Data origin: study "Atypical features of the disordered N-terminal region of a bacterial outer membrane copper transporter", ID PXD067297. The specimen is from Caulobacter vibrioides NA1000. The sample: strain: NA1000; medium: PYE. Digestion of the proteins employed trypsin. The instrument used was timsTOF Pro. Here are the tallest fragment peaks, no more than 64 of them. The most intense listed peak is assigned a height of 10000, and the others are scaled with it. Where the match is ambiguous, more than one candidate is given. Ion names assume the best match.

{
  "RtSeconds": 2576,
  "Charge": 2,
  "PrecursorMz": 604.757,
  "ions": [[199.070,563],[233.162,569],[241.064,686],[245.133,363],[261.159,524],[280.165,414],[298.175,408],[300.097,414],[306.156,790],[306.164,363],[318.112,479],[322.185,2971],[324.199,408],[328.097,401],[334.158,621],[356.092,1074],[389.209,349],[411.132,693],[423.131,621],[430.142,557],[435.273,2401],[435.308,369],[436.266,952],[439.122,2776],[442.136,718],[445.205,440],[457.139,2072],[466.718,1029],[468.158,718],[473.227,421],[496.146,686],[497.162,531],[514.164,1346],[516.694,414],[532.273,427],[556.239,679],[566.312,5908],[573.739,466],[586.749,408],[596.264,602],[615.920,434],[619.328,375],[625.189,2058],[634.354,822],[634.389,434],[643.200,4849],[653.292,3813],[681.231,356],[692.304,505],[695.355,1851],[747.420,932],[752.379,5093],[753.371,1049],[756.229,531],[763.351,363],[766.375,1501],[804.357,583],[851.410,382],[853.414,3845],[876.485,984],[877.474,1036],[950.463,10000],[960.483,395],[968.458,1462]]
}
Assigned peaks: 322.185 y(2), 435.273 y(3), 566.312 y(4), 695.355 y(5), 752.379 y(6), 853.414 y(7), 968.458 y(8), 241.064 b(2), 356.092 b(3), 457.139 b(4), 514.164 b(5), 643.200 b(6), 439.122 b(4)-H2O, 496.146 b(5)-H2O, 625.189 b(6)-H2O, 756.229 b(7)-H2O, 328.097 a(3), 245.133 int MI, 261.159 int IF, 318.112 int GEM
Interpretation: C(pyrocam)PDTGEMIFR, probability 0.75
Neutral mass: 1207.499 Da